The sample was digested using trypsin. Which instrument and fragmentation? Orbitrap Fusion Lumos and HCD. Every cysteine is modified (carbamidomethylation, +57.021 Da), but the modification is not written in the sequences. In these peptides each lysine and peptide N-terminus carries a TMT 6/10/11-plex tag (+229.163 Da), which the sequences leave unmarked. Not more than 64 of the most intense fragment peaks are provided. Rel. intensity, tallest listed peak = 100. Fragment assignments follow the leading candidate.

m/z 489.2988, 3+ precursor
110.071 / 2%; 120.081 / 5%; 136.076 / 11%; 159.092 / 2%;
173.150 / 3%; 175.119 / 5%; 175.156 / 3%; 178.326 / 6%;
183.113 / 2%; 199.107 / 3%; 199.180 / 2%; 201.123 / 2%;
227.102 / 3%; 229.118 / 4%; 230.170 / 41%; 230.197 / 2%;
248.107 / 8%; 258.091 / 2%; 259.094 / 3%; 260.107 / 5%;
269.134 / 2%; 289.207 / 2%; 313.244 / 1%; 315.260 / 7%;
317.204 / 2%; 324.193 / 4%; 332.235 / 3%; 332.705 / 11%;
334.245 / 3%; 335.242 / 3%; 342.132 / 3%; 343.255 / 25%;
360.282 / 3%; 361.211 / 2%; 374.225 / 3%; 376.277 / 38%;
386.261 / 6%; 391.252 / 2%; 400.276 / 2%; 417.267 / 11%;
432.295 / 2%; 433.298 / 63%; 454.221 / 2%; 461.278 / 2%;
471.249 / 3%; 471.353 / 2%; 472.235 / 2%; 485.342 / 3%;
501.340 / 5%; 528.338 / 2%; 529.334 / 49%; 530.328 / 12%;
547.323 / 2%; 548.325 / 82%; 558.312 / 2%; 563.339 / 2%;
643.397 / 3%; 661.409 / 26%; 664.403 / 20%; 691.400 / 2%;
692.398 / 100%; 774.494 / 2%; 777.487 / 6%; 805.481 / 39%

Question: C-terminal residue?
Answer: Residue: lysine (K).

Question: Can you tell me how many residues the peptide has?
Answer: 8 residues long.

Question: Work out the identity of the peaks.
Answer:
- y1 +K, 376.277
- y2 +G, 433.298
- y3 +D, 548.325
- y4 +L, 661.409
- y5 +L, 774.494
- b1 +I, 343.255
- b2 +W, 529.334
- b3 +Y, 692.398
- b4 +L, 805.481
- y4-H2O, 643.397
- a1, 315.260
- a2, 501.340
- a3, 664.403
- a4, 777.487
- internal-LD-CO, 201.123
- internal-LD, 229.118
- Imm-Y, 136.076
- Imm-W, 159.092
- tag ion, 230.170

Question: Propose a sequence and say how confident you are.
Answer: IWYLLDGK [0.99]